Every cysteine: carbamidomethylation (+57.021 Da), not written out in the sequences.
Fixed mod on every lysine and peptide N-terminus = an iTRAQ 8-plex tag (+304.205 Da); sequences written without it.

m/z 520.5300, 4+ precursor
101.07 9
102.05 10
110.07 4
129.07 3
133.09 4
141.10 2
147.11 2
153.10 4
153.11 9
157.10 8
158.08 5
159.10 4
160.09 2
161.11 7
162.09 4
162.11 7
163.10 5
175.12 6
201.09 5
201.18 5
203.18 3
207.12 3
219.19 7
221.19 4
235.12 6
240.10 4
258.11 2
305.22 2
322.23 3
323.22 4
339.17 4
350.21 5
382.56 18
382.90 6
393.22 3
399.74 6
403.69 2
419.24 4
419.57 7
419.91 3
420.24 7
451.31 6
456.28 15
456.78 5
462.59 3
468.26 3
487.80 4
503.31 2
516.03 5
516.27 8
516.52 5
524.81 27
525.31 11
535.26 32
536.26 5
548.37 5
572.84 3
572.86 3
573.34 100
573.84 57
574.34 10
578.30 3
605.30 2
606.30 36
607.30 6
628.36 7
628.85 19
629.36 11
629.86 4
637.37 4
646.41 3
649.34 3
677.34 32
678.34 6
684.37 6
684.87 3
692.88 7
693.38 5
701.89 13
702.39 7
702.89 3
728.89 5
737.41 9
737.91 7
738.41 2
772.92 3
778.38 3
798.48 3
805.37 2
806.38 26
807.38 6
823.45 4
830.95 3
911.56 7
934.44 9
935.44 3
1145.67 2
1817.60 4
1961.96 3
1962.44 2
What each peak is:
y1	451.31
y3	677.34
y3^2	339.17
y4	806.38
y4^2	403.69
y5	934.44
b7^2	573.34
b8^2	637.37
b9^2	701.89
b3-98	649.34
y3 isotope	678.34
y4 isotope	807.38
y5 isotope	935.44
Proposed sequence: FS(ph)QNAGRQELIK [0.95]
PTMs: phosphorylation on S2 | Theoretical neutral mass: 2078.1135 Da | Error: -10.9 ppm | Matched intensity: 27% | Bonds covered: 4 of 11

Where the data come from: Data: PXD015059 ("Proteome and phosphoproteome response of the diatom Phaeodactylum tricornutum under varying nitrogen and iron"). Material from Phaeodactylum tricornutum was analysed. Recorded for this sample: material: cells; fraction: fraction 4. MS/MS acquired on LTQ Orbitrap Velos. Expect fragment mass errors of up to 0.5 m/z.